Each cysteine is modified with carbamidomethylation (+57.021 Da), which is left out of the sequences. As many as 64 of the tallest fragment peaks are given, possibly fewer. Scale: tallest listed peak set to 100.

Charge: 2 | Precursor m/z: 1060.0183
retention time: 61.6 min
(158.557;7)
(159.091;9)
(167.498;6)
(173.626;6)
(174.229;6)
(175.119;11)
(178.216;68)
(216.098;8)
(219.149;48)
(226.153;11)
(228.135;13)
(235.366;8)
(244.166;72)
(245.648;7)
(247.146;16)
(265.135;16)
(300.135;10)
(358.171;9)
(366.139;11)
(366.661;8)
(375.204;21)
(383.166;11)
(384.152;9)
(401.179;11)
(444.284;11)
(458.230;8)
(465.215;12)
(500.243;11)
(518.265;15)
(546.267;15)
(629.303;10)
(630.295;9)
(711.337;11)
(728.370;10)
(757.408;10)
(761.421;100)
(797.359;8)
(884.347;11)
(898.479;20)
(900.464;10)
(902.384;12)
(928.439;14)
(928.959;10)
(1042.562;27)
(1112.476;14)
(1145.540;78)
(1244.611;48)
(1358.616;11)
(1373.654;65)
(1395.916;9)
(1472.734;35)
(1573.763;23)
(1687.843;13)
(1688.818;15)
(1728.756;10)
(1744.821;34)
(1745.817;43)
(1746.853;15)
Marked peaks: [(244.166, "y2"), (444.284, "y4"), (761.421, "y7"), (898.479, "y8"), (1145.540, "y10"), (1244.611, "y11"), (1373.654, "y12"), (1472.734, "y13"), (1573.763, "y14"), (1744.821, "y16"), (247.146, "b2"), (375.204, "b3"), (546.267, "b5"), (1358.616, "b12"), (226.153, "y2-H2O"), (928.439, "y17-NH3++"), (629.303, "b6-H2O"), (630.295, "b6-NH3"), (728.370, "b7-H2O"), (219.149, "a2"), (216.098, "int NT"), (228.135, "int VQ"), (401.179, "int QGNT"), (518.265, "int PGYSL"), (1745.817, "y16 isotope")]
ID: FVQGNTVEVSCHPGYSLPK
Assignment confidence: 99%
Lower-ranked matches: none in contention
Modifications: only the fixed ones
Molecular formula: C94H143N25O29S
Monoisotopic mass: 2118.0204 Da
Mass error: +0.8 ppm
Intensity explained: 65%
Cleavages seen: 11 of 18
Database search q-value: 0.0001
Precursor neutral mass: 2118.022 Da
Order not shown by the fragments: F1-V2, G4-N5, S10-C11, P13-Y15, S16-L17, P18-K19

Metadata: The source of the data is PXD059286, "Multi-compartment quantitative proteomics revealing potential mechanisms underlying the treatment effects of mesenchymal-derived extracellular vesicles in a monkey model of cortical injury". This sample is of Macaca mulatta origin. Sample conditions: material: depleted plasma; health: cortical injury of primary motor cortex; time: 14 days after injury (before second infusion). The sample was digested using trypsin. Recorded with HCD fragmentation (instrument: Orbitrap Fusion Lumos).